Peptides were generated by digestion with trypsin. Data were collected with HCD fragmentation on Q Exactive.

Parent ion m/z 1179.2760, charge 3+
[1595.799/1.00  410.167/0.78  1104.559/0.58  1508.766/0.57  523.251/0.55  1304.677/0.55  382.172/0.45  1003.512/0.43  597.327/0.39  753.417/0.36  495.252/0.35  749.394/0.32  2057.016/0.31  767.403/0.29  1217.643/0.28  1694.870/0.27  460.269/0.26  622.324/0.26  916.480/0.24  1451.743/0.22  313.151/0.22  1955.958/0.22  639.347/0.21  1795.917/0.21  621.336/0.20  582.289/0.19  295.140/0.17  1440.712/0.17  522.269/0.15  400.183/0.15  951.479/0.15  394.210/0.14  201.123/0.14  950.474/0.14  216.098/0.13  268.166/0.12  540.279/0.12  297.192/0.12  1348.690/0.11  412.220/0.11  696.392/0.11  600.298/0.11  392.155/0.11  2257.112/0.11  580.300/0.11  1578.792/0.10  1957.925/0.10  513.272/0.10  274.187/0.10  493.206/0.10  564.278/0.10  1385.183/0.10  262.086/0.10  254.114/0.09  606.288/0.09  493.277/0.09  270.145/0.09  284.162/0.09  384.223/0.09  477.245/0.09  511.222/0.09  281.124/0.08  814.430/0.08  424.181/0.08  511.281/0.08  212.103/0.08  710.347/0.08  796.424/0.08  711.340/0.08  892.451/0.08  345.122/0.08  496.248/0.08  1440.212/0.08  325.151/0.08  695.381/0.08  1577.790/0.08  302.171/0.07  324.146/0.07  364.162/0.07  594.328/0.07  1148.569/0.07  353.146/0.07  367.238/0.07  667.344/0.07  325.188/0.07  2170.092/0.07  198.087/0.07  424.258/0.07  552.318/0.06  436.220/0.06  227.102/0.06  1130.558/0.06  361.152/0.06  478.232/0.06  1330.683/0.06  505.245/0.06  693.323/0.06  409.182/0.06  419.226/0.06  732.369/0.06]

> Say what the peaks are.
198.09 [b(2)-18], 201.12 [int(SL)], 212.10 [int(GPG)], 216.10 [b(2)], 262.09 [int(TC(cam))], 268.17 [int(PGL)], 274.19 [y(2)], 284.16 [int(SIT-18)], 295.14 [int(QPS-18)], 302.17 [int(SIT)], 313.15 [int(QPS)], 324.15 [int(HW)], 325.19 [int(VQP)], 353.15 [b(4)-17], 361.15 [int(C(cam)TV)], 400.18 [int(PSQS)], 409.18 [b(5)-18], 410.17 [b(5)-17], 412.22 [int(VQPS)], 460.27 [y(3)], 522.27 [b(6)-18], 523.25 [b(6)-17], 540.28 [b(6)], 580.30 [y(4)-17], 597.33 [y(4)], 600.30 [int(PSQSLS)], 621.34 [b(7)-18], 622.32 [b(7)-17], 639.35 [b(7)], 696.39 [y(5)], 749.39 [b(8)-18], 753.42 [y(6)], 767.40 [b(8)], 916.48 [y(7)], 1003.51 [y(8)], 1104.56 [y(9)], 1148.57 [b(12)-18], 1217.64 [y(10)], 1304.68 [y(11)], 1348.69 [b(14)-18], 1385.18 [y(25)^2+], 1440.21 [y(26)-18^2+], 1440.71 [y(26)-17^2+], 1451.74 [y(12)], 1508.77 [y(13)], 1577.79 [y(14)-18], 1578.79 [y(14)-18 iso1], 1595.80 [y(14)], 1694.87 [y(15)], 1795.92 [y(16)], 1955.96 [y(17)], 2170.09 [y(19)], 2257.11 [y(20)]

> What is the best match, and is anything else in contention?
QSGPGLVQPSQSLSITC(cam)TVSGFSLTSYGVHWVR
ID confidence: probable
Other candidates: none in contention

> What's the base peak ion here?
mz=1595.799; ion=y(14); description=the last 14 residues (SGFSLTSYGVHWVR), charge 1+